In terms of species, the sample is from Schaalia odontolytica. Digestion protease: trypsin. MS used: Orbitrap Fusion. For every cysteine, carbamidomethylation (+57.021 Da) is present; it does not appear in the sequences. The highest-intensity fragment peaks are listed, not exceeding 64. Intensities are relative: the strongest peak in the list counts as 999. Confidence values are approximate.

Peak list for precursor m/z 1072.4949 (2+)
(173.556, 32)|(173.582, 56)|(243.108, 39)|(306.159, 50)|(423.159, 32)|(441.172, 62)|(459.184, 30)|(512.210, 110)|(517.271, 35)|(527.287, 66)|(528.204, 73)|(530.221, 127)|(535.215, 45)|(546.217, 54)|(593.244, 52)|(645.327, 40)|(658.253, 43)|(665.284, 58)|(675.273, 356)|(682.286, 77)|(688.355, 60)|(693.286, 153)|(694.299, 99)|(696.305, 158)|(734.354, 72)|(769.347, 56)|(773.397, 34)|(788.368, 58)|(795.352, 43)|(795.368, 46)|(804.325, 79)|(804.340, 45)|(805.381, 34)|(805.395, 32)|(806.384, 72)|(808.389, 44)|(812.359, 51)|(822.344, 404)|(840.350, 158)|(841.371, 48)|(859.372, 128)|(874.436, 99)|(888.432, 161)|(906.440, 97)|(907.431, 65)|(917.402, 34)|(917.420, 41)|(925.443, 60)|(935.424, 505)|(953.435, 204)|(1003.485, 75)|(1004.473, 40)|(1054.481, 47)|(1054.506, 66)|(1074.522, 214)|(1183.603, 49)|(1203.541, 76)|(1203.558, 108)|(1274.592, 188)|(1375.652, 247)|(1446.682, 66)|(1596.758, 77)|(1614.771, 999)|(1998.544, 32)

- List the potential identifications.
  1) GGSAADAPAATAEAETQQAEAAR (0.99)

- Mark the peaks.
  441.17 [b6-H2O], 459.18 [b6], 512.21 [b7-H2O], 517.27 [y5], 530.22 [b7], 645.33 [y6], 769.35 [b10], 773.40 [y7], 874.44 [y8], 1003.49 [y9], 1074.52 [y10], 1203.56 [y11], 1274.59 [y12], 1375.65 [y13], 1446.68 [y14], 1596.76 [y16-H2O], 1614.77 [y16]

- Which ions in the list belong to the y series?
  y5, y6, y7, y8, y9, y10, y11, y12, y13, y14 and y16.

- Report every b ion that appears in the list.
  b6, b7 and b10.